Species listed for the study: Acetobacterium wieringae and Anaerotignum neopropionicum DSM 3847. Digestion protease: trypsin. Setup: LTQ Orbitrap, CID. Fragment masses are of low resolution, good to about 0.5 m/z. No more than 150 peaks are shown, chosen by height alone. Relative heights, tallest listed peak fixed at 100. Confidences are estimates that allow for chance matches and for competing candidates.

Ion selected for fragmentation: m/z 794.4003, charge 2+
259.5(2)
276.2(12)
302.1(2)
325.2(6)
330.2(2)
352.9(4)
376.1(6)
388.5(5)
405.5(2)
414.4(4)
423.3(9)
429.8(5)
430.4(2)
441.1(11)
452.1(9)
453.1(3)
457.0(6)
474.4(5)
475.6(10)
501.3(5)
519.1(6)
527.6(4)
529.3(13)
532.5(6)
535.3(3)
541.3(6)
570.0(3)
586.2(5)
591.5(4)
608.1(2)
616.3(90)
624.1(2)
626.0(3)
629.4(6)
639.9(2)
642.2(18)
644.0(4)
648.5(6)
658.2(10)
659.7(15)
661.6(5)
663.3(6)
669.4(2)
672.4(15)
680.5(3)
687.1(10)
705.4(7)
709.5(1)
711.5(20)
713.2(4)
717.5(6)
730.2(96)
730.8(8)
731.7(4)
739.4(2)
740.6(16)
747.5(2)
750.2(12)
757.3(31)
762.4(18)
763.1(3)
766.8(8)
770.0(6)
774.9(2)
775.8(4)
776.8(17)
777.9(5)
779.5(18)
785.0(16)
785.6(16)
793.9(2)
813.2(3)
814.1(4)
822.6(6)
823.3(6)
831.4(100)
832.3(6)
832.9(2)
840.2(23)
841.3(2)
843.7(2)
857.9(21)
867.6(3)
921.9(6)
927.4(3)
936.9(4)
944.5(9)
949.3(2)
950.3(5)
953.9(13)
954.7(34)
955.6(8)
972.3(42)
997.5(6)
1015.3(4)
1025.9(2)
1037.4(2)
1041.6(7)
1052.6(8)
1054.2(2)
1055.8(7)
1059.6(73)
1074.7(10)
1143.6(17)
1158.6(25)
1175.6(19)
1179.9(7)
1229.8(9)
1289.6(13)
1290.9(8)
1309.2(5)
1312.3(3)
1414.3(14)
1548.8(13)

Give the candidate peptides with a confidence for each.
{"VAQMVDITNPQDTR": "99%"}

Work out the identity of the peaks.
y2 276.2, y5 616.3, y6 730.2, y7 831.4, y8 944.5, y9 1059.6, y10 1158.6, y11 1289.6, b5 529.3, b7 757.3, b7-H2O 739.4, b10-NH3 1052.6, p-H2O(2+) 785.6, y7 M+1 832.3

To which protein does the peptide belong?
3-aminobutyryl-CoA ammonia lyase (kal_1, A0A136WGP9, Anaerotignum neopropionicum), residues 92 to 105.